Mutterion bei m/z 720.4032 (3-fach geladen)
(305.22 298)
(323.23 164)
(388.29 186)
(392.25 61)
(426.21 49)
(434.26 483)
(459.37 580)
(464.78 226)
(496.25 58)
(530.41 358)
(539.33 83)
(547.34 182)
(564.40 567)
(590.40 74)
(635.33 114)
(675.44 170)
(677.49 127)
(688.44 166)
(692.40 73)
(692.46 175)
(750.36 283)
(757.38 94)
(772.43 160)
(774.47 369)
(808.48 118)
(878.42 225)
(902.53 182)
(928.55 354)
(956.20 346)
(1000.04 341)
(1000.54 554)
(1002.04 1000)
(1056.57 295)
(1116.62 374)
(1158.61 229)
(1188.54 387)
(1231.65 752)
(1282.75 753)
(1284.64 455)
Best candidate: [TMTpro]-ELNIQVDDSYARK[TMTpro], 0.99
Modifications: a TMTpro tag on the N-terminus and a TMTpro tag on K13 | Calculated monoisotopic mass: 2158.1879 Da | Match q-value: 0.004 | Source protein: 1-phosphatidylinositol 4,5-bisphosphate phosphodiesterase delta-1 (PLCD1, P51178) | Position in protein: 171-183 | Species: Homo sapiens | Neutral mass: 2158.188 Da | Order taken from the database: N3-I4, S9-K13
Marked peaks: 434.26 -> b1 | 464.78 -> y5^2 | 547.34 -> b2 | 590.40 -> y2-NH3 | 774.47 -> b4 | 902.53 -> b5 | 928.55 -> y5 | 1116.62 -> b7 | 1158.61 -> y7 | 1231.65 -> b8

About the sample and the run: The sample under study is from Homo sapiens. Sample details: run type: fraction series; extract: whole proteome (no phospho-enrichment); tmt channels: vehicle (DMSO) or ALK inhibitor (AL1), monoculture or coculture with fibroblasts, 4 replicates each; fraction: 13. The proteins were cleaved with trypsin. These spectra were measured on Q Exactive.